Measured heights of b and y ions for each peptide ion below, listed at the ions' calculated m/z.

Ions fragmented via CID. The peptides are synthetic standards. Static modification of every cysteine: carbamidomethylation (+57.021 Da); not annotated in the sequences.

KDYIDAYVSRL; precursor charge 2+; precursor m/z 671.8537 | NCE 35
Mz: 606.3064; RelativeIntensity: 100; label: b10^2
Mz: 823.4308; RelativeIntensity: 97; label: y7
Mz: 708.4039; RelativeIntensity: 80; label: y6
Mz: 1214.6052; RelativeIntensity: 59; label: y10
Mz: 635.3035; RelativeIntensity: 51; label: b5
Mz: 1099.5782; RelativeIntensity: 42; label: y9
Mz: 607.8062; RelativeIntensity: 40; label: y10^2
Mz: 637.3668; RelativeIntensity: 37; label: y5
Mz: 936.5149; RelativeIntensity: 32; label: y8
Mz: 474.3035; RelativeIntensity: 29; label: y4
Mz: 520.2766; RelativeIntensity: 23; label: b4
Mz: 375.2350; RelativeIntensity: 19; label: y3
Mz: 244.1292; RelativeIntensity: 18; label: b2
Mz: 869.4039; RelativeIntensity: 13; label: b7
Mz: 407.1925; RelativeIntensity: 12; label: b3
Mz: 706.3406; RelativeIntensity: 11; label: b6
Mz: 968.4724; RelativeIntensity: 11; label: b8
Mz: 550.2928; RelativeIntensity: 6; label: y9^2
Mz: 288.2030; RelativeIntensity: 5; label: y2
Mz: 484.7398; RelativeIntensity: 4; label: b8^2
Mz: 1055.5044; RelativeIntensity: 2; label: b9

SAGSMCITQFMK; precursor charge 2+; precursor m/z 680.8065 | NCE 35
Mz: 927.4427; RelativeIntensity: 100; label: y7
Mz: 654.3279; RelativeIntensity: 92; label: y5
Mz: 601.7720; RelativeIntensity: 47; label: y10^2
Mz: 1058.4832; RelativeIntensity: 43; label: y8
Mz: 425.2217; RelativeIntensity: 40; label: y3
Mz: 767.4120; RelativeIntensity: 37; label: y6
Mz: 553.2803; RelativeIntensity: 34; label: y4
Mz: 1214.5002; RelativeIntensity: 31; label: b11
Mz: 936.3914; RelativeIntensity: 23; label: b9
Mz: 1202.5366; RelativeIntensity: 20; label: y10
Mz: 529.7452; RelativeIntensity: 16; label: y8^2
Mz: 707.2851; RelativeIntensity: 15; label: b7
Mz: 278.1533; RelativeIntensity: 13; label: y2
Mz: 434.1704; RelativeIntensity: 13; label: b5
Mz: 637.2905; RelativeIntensity: 13; label: y11^2
Mz: 808.3328; RelativeIntensity: 12; label: b8
Mz: 1083.4598; RelativeIntensity: 11; label: b10
Mz: 573.2612; RelativeIntensity: 10; label: y9^2
Mz: 594.2010; RelativeIntensity: 10; label: b6
Mz: 1145.5151; RelativeIntensity: 9; label: y9
Mz: 303.1299; RelativeIntensity: 7; label: b4
Mz: 464.2250; RelativeIntensity: 4; label: y7^2
Mz: 216.0979; RelativeIntensity: 2; label: b3

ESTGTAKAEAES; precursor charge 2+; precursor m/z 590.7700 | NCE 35
Mz: 538.2487; RelativeIntensity: 100; label: b11^2
Mz: 473.7274; RelativeIntensity: 24; label: b10^2
Mz: 946.4476; RelativeIntensity: 17; label: b10
Mz: 875.4105; RelativeIntensity: 12; label: b9
Mz: 547.2358; RelativeIntensity: 11; label: b6
Mz: 217.0819; RelativeIntensity: 8; label: b2
Mz: 482.7327; RelativeIntensity: 8; label: y10^2
Mz: 634.3043; RelativeIntensity: 8; label: y6
Mz: 705.3414; RelativeIntensity: 8; label: y7
Mz: 675.3308; RelativeIntensity: 6; label: b7
Mz: 806.3890; RelativeIntensity: 6; label: y8
Mz: 506.2093; RelativeIntensity: 5; label: y5
Mz: 746.3679; RelativeIntensity: 5; label: b8
Mz: 863.4105; RelativeIntensity: 5; label: y9
Mz: 306.1296; RelativeIntensity: 3; label: y3
Mz: 476.1987; RelativeIntensity: 3; label: b5
Mz: 964.4582; RelativeIntensity: 3; label: y10
Mz: 1075.4902; RelativeIntensity: 3; label: b11
Mz: 526.2487; RelativeIntensity: 2; label: y11^2

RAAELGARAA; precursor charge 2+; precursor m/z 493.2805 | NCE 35
Mz: 413.2381; RelativeIntensity: 100; label: b8^2
Mz: 558.3358; RelativeIntensity: 43; label: y6
Mz: 428.2252; RelativeIntensity: 38; label: b4
Mz: 448.7567; RelativeIntensity: 30; label: b9^2
Mz: 829.4526; RelativeIntensity: 25; label: y9
Mz: 669.3679; RelativeIntensity: 23; label: b7
Mz: 758.4155; RelativeIntensity: 18; label: y8
Mz: 541.3093; RelativeIntensity: 15; label: b5
Mz: 598.3307; RelativeIntensity: 15; label: b6
Mz: 445.2518; RelativeIntensity: 13; label: y5
Mz: 687.3784; RelativeIntensity: 10; label: y7
Mz: 415.2299; RelativeIntensity: 7; label: y9^2
Mz: 299.1826; RelativeIntensity: 6; label: b3
Mz: 299.6690; RelativeIntensity: 6; label: b6^2
Mz: 161.0921; RelativeIntensity: 3; label: y2
Mz: 228.1455; RelativeIntensity: 3; label: b2
Mz: 335.1876; RelativeIntensity: 3; label: b7^2
Mz: 271.1583; RelativeIntensity: 2; label: b5^2
Mz: 317.1932; RelativeIntensity: 2; label: y3
Mz: 388.2303; RelativeIntensity: 2; label: y4
Mz: 825.4689; RelativeIntensity: 1; label: b8

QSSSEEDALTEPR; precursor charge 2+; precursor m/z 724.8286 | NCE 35
Mz: 930.4527; RelativeIntensity: 100; label: y8
Mz: 502.2620; RelativeIntensity: 98; label: y4
Mz: 272.1717; RelativeIntensity: 82; label: y2
Mz: 615.3461; RelativeIntensity: 61; label: y5
Mz: 801.4101; RelativeIntensity: 50; label: y7
Mz: 401.2143; RelativeIntensity: 49; label: y3
Mz: 686.3832; RelativeIntensity: 31; label: y6
Mz: 1233.5593; RelativeIntensity: 26; label: y11
Mz: 1177.4855; RelativeIntensity: 22; label: b11
Mz: 1059.4952; RelativeIntensity: 18; label: y9
Mz: 947.3953; RelativeIntensity: 15; label: b9
Mz: 1048.4429; RelativeIntensity: 15; label: b10
Mz: 1146.5273; RelativeIntensity: 10; label: y10
Mz: 763.2740; RelativeIntensity: 8; label: b7
Mz: 660.7993; RelativeIntensity: 7; label: y12^2
Mz: 834.3112; RelativeIntensity: 6; label: b8
Mz: 519.2045; RelativeIntensity: 5; label: b5
Mz: 648.2471; RelativeIntensity: 5; label: b6
Mz: 216.0979; RelativeIntensity: 3; label: b2
Mz: 573.7673; RelativeIntensity: 3; label: y10^2
Mz: 617.2833; RelativeIntensity: 3; label: y11^2
Mz: 1320.5914; RelativeIntensity: 2; label: y12
Mz: 303.1299; RelativeIntensity: 1; label: b3
Mz: 390.1619; RelativeIntensity: 1; label: b4
Mz: 1274.5383; RelativeIntensity: 1; label: b12